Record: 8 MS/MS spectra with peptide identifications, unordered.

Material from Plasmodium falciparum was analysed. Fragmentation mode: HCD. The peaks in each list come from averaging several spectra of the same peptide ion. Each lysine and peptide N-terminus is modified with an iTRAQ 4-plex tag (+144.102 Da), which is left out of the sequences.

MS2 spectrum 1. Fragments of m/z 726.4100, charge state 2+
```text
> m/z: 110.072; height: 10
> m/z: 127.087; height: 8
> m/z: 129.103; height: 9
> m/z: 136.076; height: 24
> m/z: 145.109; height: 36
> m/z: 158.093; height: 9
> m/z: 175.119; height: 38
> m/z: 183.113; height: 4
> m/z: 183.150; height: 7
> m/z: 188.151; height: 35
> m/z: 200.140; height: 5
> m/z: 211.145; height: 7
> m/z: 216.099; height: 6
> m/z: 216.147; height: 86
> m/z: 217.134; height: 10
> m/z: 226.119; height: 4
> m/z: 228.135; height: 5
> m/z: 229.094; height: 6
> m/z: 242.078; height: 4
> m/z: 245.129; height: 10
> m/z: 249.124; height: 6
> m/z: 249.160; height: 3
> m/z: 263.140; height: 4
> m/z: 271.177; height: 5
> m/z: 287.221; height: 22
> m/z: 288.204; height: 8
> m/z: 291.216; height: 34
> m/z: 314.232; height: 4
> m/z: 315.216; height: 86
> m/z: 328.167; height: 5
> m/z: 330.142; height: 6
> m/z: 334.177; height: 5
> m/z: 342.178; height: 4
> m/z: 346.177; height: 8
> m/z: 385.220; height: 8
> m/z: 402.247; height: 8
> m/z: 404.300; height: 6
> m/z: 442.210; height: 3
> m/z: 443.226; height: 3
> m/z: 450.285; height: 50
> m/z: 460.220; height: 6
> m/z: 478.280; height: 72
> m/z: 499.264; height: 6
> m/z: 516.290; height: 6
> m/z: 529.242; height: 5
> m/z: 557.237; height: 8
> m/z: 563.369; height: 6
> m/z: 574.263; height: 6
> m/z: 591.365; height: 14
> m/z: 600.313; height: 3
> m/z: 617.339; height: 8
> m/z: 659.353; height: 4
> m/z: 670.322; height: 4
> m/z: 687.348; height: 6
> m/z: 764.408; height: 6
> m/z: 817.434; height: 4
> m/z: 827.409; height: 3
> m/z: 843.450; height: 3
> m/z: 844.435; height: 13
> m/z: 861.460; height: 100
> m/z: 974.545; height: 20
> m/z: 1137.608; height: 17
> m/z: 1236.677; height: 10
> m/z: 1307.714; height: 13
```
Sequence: AVYLPFTNNLR
Conf.: very strong, 99%
Other possibilities: none
Theoretical neutral mass: 1450.8054 Da
From protein: Aminopeptidase N (M1AAP, O96935)
What each peak is:
136.076	imm. Y
145.109	whole tag
158.093	y1-NH3
175.119	y1
183.150	int. LP-CO
188.151	a1
200.140	int. NL-CO
211.145	int. LP
216.099	int. TN
216.147	b1
217.134	int. PF-CO
228.135	int. NL
229.094	int. NN
245.129	int. PF
249.124	int. FT
263.140	int. VY
271.177	y2-NH3
287.221	a2
288.204	y2
315.216	b2
328.167	int. PFT-H2O
330.142	int. TNN
342.178	int. NNL
346.177	int. PFT
385.220	y3-NH3
402.247	y3
443.226	int. TNNL
450.285	a3
460.220	int. PFTN
478.280	b3
499.264	y4-NH3
516.290	y4
563.369	a4
574.263	int. PFTNN
591.365	b4
600.313	y5-NH3
617.339	y5
687.348	int. PFTNNL
764.408	y6
843.450	y7-H2O
844.435	y7-NH3
861.460	y7
974.545	y8
1137.608	y9
1236.677	y10

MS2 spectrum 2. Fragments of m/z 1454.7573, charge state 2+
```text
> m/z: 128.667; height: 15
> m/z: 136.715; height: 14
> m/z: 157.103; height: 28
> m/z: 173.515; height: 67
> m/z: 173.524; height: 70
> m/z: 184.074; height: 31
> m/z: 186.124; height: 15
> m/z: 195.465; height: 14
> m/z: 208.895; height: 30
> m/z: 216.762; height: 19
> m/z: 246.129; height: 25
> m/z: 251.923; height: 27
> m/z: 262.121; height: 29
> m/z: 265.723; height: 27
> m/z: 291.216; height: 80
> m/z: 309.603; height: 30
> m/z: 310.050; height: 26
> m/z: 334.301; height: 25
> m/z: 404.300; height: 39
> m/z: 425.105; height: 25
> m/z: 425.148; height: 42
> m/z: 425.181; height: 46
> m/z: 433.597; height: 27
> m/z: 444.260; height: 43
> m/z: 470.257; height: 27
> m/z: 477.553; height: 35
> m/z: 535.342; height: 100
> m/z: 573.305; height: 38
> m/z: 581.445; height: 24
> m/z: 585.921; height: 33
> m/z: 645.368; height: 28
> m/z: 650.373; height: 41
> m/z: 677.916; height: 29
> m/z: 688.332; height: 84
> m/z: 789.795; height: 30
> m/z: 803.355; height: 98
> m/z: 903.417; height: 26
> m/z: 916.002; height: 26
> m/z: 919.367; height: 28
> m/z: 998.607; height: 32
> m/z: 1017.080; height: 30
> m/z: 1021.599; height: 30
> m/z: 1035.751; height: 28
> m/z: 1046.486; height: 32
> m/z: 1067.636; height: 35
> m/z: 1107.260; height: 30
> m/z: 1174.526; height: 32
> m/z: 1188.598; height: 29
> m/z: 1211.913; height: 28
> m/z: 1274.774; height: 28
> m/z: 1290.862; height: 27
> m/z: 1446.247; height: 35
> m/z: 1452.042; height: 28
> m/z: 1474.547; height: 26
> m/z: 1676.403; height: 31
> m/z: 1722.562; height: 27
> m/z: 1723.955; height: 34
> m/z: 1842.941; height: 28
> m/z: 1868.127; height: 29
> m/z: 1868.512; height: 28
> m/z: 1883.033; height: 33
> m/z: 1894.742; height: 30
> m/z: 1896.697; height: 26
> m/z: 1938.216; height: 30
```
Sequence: GLEEDDLEEVDDLKGSILDMLK
Conf.: strong, 90%
Other possibilities: none
Theoretical neutral mass: 2907.5000 Da
What each peak is:
291.216	y1
404.300	y2
444.260	b3
535.342	y3
573.305	b4
650.373	y4
688.332	b5
803.355	b6
1174.526	b9
1274.774	y9-H2O
1446.247	prec-NH3^2

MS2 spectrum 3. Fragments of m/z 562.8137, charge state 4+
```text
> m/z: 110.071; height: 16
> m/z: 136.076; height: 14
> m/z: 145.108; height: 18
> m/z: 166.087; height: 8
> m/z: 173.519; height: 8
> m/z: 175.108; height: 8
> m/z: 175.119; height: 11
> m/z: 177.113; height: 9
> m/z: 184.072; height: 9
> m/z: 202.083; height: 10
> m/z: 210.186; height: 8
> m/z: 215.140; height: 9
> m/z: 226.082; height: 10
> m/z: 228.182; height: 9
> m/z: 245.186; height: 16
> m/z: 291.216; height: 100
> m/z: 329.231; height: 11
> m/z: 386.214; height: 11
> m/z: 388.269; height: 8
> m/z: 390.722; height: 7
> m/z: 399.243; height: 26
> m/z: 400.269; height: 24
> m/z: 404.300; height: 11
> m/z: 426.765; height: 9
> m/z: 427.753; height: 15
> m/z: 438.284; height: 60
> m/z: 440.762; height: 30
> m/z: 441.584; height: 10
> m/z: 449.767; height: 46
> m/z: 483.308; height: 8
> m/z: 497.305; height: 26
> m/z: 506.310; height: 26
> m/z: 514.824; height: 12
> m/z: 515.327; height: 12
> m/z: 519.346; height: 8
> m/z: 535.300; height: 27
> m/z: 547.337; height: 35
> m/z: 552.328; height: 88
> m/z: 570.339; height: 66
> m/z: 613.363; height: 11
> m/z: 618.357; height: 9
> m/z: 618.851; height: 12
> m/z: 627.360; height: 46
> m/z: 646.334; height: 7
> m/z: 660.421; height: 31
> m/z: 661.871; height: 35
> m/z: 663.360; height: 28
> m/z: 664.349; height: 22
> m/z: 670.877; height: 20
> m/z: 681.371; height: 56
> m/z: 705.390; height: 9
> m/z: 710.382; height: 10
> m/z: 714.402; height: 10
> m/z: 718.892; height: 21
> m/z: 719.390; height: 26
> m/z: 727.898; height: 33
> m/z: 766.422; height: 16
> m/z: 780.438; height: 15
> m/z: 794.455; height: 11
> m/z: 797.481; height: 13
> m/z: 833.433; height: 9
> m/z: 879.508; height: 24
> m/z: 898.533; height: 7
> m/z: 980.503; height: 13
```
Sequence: ALAFLHTLQNSNIENFK
Conf.: very strong, 99%
Other possibilities: none
Theoretical neutral mass: 2247.2255 Da
What each peak is:
110.071	imm. H
145.108	whole tag
184.072	int. NS-H2O
202.083	int. NS
215.140	int. TL
291.216	y1
329.231	b2
399.243	b6^2
400.269	b3
438.284	y2
440.762	b7-H2O^2
449.767	b7^2
497.305	b8-H2O^2
506.310	b8^2
519.346	a4
535.300	y3-NH3
547.337	b4
552.328	y3
570.339	b9^2
618.357	b10-H2O^2
618.851	b10-NH3^2
627.360	b10^2
660.421	b5
661.871	b11-H2O^2
663.360	y4-H2O
664.349	y4-NH3
670.877	b11^2
681.371	y4
718.892	b12-H2O^2
719.390	b12-NH3^2
727.898	b12^2
794.455	y5
797.481	b6
898.533	b7

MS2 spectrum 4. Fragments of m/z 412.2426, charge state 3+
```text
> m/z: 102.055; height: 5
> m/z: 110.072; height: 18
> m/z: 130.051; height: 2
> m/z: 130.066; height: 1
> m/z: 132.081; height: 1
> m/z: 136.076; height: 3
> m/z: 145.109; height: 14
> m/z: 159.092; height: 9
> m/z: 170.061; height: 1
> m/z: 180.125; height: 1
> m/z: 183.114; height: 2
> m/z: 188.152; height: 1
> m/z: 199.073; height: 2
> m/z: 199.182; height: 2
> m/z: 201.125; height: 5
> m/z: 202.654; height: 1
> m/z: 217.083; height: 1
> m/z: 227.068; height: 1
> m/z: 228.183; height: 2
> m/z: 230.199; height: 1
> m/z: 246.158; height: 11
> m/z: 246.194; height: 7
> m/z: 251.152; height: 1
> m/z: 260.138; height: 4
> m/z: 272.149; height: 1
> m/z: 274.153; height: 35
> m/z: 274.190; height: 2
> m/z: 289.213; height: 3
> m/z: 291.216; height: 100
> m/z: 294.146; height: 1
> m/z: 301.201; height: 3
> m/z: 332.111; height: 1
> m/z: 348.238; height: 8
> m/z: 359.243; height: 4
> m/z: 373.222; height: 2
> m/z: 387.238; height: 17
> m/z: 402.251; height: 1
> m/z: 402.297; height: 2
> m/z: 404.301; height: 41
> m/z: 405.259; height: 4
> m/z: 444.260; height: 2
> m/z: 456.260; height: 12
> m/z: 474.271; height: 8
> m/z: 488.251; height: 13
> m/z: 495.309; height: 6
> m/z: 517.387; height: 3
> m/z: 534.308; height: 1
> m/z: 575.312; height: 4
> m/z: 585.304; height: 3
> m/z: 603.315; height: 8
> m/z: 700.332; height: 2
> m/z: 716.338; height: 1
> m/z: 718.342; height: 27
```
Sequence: EISEDLIK
Conf.: very strong, 99%
Other possibilities: none
Theoretical neutral mass: 1233.7060 Da
From protein: High molecular weight rhoptry protein 2 (RhopH2, C0H571)
What each peak is:
102.055	imm. E
145.109	whole tag
183.114	int. IS-H2O
199.073	int. SE-H2O
201.125	int. IS
202.654	y2^2
217.083	int. SE
246.158	a1
274.153	b1
274.190	y1-NH3
291.216	y1
332.111	int. SED
359.243	a2
387.238	b2
404.301	y2
456.260	b3-H2O
474.271	b3
517.387	y3
575.312	a4
585.304	b4-H2O
603.315	b4
700.332	b5-H2O
718.342	b5

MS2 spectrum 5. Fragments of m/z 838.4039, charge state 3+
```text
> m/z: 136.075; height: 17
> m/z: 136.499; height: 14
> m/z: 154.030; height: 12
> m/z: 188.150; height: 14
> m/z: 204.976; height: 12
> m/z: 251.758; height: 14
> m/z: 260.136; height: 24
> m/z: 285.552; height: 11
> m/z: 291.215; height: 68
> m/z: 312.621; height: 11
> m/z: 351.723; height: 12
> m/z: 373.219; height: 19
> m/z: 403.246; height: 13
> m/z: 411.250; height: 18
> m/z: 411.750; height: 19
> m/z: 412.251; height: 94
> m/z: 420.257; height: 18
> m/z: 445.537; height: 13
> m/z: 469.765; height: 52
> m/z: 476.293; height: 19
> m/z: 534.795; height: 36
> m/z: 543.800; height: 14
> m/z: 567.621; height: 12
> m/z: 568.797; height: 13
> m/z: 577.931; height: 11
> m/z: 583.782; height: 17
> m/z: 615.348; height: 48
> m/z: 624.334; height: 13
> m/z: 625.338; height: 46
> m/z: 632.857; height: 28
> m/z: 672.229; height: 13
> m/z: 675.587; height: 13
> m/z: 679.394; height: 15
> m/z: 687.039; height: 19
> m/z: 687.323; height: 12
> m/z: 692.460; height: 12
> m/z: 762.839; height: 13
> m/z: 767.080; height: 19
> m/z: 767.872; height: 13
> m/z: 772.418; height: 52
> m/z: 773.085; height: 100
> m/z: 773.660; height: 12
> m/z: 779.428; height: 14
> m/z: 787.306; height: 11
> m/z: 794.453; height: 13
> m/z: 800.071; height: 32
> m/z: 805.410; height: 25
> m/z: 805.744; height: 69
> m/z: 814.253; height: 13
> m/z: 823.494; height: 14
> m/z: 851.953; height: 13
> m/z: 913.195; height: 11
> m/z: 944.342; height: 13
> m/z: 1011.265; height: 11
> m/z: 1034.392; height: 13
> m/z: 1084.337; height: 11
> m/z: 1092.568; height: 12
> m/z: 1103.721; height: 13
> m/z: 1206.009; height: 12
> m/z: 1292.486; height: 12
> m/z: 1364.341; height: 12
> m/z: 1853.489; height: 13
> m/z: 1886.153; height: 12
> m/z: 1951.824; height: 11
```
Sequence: DIIEIRS(ph)DLT(ph)DDMKEK
Conf.: very strong, 99%
Other possibilities: none
Theoretical neutral mass: 2512.1899 Da
What each peak is:
260.136	b1
291.215	y1
373.219	b2
412.251	y4^2
420.257	y2
469.765	y5^2
534.795	b8-H3PO4^2
568.797	y7-H3PO4^2
583.782	b8^2
615.348	b4
625.338	y8-H3PO4^2
692.460	y3
805.744	prec-H3PO4^3
823.494	y4

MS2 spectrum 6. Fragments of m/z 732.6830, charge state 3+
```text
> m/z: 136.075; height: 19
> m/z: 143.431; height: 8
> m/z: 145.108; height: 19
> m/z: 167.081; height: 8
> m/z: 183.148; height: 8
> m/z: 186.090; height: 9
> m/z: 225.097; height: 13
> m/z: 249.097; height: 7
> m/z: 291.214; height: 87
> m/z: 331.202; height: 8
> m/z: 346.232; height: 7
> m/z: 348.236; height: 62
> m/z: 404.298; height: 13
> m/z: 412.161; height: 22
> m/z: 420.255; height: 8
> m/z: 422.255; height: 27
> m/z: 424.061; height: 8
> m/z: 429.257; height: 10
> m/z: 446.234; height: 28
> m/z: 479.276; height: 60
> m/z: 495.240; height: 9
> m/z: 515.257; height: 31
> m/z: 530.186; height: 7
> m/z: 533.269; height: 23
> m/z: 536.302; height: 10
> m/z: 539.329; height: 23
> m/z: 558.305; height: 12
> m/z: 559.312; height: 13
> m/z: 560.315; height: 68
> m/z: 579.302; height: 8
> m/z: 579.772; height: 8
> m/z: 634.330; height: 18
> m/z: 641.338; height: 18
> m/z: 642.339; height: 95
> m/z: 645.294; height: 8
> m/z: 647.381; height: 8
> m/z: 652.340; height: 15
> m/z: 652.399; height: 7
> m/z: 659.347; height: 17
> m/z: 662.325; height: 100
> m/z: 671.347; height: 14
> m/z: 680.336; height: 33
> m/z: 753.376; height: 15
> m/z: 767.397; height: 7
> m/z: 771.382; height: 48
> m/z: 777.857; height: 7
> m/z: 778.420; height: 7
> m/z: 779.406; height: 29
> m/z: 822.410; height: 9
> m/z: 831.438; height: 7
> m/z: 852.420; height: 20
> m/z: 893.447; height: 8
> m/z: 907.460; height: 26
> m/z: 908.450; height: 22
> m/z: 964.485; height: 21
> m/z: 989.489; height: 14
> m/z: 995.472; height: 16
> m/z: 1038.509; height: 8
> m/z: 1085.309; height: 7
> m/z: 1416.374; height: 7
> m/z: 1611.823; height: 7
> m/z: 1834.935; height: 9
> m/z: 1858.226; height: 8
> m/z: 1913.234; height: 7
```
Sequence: ATESFVQMYSHEYGMK
Conf.: very strong, 99%
Other possibilities: none
Theoretical neutral mass: 2195.0271 Da
What each peak is:
136.075	imm. Y
145.108	whole tag
225.097	int. SH
291.214	y1
422.255	y2
446.234	b3
479.276	y3
515.257	b4-H2O
533.269	b4
579.772	y8^2
642.339	y4
645.294	y9^2
652.340	a5
662.325	b5-H2O
680.336	b5
753.376	y5-H2O
771.382	y5
777.857	b12^2
779.406	b6
907.460	b7
908.450	b7 13C
995.472	y7
1038.509	b8

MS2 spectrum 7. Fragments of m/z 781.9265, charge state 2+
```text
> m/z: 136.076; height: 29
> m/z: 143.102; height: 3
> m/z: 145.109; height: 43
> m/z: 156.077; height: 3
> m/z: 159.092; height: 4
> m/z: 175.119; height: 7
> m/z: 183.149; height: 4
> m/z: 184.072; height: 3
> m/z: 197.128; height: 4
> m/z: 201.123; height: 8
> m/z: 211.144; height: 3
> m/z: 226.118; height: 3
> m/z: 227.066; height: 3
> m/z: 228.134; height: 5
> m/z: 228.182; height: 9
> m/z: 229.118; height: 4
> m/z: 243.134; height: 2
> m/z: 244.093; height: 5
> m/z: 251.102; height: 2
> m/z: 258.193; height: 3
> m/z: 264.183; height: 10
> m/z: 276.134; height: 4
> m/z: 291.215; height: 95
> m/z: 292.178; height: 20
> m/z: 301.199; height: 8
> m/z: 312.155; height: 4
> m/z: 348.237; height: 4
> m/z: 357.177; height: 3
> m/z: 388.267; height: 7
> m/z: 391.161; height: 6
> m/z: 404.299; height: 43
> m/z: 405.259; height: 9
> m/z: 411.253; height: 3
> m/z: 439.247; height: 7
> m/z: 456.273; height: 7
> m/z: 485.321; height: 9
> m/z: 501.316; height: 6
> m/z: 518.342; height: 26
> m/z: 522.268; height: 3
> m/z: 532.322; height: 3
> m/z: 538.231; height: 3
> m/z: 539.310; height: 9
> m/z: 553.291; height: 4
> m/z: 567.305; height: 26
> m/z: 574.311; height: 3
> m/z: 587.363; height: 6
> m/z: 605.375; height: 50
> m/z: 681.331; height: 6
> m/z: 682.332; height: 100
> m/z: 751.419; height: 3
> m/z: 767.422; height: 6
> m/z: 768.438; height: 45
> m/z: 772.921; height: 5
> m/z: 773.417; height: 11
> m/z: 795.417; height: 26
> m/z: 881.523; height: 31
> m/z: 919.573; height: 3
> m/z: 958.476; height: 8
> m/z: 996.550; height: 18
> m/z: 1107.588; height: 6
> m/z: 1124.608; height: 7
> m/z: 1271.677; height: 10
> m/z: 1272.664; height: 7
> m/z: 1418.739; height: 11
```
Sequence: FFQDIYSNIK
Conf.: very strong, 99%
Other possibilities: none
Theoretical neutral mass: 1561.8384 Da
What each peak is:
136.076	imm. Y
145.109	whole tag
201.123	int. DI-CO
228.134	int. NI
229.118	int. DI
244.093	int. QD
251.102	int. YS
264.183	a1
276.134	int. FQ
291.215	y1
292.178	b1
357.177	int. QDI
391.161	int. FQD
404.299	y2
411.253	a2
439.247	b2
501.316	y3-NH3
518.342	y3
539.310	a3
567.305	b3
587.363	y4-H2O
605.375	y4
682.332	b4
751.419	y5-NH3
767.422	a5
768.438	y5
772.921	prec-H2O^2
773.417	prec-NH3^2
795.417	b5
881.523	y6
958.476	b6
996.550	y7
1107.588	y8-NH3
1124.608	y8
1271.677	y9
1272.664	y9 13C

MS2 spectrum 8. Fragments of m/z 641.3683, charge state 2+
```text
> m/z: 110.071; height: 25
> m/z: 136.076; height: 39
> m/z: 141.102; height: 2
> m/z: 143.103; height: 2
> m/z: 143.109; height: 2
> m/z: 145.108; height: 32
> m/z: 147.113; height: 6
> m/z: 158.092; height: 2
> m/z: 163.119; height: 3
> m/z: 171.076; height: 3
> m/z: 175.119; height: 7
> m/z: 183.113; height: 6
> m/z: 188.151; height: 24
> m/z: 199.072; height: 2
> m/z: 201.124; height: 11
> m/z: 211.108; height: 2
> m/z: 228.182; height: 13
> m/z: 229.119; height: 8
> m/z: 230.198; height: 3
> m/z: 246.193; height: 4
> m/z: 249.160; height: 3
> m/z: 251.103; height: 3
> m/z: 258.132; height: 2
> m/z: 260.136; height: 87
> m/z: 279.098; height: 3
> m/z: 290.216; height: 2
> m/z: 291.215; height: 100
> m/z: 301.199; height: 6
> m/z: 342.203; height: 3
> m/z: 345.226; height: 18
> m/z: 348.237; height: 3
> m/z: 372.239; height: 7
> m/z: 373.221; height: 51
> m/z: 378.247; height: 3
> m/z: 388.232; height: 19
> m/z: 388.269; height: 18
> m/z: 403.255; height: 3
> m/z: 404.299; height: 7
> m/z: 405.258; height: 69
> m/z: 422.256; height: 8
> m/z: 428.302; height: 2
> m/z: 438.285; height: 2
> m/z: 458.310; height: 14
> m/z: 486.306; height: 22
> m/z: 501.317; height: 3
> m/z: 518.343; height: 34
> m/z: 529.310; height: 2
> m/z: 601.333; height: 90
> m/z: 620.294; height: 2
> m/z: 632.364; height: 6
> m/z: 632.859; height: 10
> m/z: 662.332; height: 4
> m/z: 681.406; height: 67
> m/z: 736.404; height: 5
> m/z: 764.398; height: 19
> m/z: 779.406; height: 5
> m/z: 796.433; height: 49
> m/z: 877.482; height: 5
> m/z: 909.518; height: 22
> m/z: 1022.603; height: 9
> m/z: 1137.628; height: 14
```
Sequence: DIIDYINK
Conf.: very strong, 99%
Other possibilities: none
Theoretical neutral mass: 1280.7220 Da
What each peak is:
136.076	imm. Y
145.108	whole tag
201.124	int. ID-CO
229.119	int. ID
251.103	int. DY-CO
260.136	b1
279.098	int. DY
291.215	y1
342.203	int. IID
345.226	a2
373.221	b2
388.232	y2-NH3
405.258	y2
458.310	a3
486.306	b3
501.317	y3-NH3
518.343	y3
601.333	b4
632.364	prec-H2O^2
632.859	prec-NH3^2
681.406	y4
736.404	a5
764.398	b5
779.406	y5-NH3
796.433	y5
877.482	b6
909.518	y6
1022.603	y7